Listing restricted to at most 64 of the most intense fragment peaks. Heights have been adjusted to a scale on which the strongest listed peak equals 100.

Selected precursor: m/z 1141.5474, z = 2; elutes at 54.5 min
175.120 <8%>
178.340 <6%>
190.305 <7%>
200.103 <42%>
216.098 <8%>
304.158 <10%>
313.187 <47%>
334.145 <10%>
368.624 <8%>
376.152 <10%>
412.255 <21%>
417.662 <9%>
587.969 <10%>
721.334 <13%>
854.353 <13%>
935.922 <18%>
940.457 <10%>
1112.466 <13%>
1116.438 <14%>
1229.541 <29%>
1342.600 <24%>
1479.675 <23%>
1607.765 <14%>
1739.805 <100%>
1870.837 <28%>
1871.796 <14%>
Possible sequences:
1) AQIVMPYHILFDEYEEER (prob. 99%)
Modified residues: none; Chemical formula: C104H152N24O32S; Theoretical neutral mass: 2281.0725 Da; Error: +3.4 ppm; Share of listed intensity explained: 76%; Cleavages seen: 11 of 17; Measured neutral mass: 2281.080 Da; Order not fixed by the main ion series: A1-Q2, P6-Y7, F11-D12, E13-E16
Identified fragments: 175.120 -> y1, 304.158 -> y2, 854.353 -> y6, 1116.438 -> y8, 1229.541 -> y9, 1342.600 -> y10, 1479.675 -> y11, 1739.805 -> y13, 1870.837 -> y14, 935.922 -> y14^2+, 200.103 -> b2, 313.187 -> b3, 412.255 -> b4, 940.457 -> b8

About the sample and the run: Organisms in this study: Anaerostipes caccae and Pseudoramibacter alactolyticus. Mid-exponential cell pellets lysed by bead beating in deoxycholate/B-PER, TCA precipitation, reduction/alkylation, trypsin digestion, C18 tip cleanup; label-free nanoLC-MS/MS on Q Exactive, C18, positive mode, Top10 DDA. Sample details: material: cells; time: mid-exponential phase. Enzyme: trypsin. Peptides were fragmented with HCD and the spectra were recorded on Q Exactive.